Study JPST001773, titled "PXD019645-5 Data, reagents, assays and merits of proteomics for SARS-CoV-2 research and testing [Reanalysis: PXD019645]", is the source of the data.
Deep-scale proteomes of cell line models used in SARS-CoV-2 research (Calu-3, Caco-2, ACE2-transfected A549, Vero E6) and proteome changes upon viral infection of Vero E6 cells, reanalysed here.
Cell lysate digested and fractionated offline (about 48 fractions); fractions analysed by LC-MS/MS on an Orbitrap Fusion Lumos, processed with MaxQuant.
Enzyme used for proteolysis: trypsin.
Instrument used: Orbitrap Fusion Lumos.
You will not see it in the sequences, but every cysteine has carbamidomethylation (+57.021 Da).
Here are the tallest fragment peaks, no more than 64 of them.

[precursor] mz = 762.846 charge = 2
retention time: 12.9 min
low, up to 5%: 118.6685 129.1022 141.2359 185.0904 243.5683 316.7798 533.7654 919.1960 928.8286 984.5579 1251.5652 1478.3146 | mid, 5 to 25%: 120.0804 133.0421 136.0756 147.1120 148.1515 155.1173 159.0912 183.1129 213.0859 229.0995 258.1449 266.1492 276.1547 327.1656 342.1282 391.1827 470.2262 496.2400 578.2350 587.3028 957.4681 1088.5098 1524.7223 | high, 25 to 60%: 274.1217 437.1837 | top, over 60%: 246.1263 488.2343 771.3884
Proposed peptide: CLYMWPSVPDEK
Conf.: almost certain
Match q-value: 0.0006
Precursor neutral mass: 1523.677 Da
Order taken from the database: C1-L2, P6-S7
Fragment matches:
129.1022: y1-18
133.0421: a1
136.0756: imm(Y)
147.1120: y1
159.0912: imm(W)
185.0904: int PS
213.0859: int PD
246.1263: a2
258.1449: y2-18
274.1217: b2
276.1547: y2
342.1282: int PDE
391.1827: y3
437.1837: b3
470.2262: y4-18
488.2343: y4
496.2400: int PSVPD
587.3028: y5
771.3884: y7
957.4681: y8
1088.5098: y9
1251.5652: y10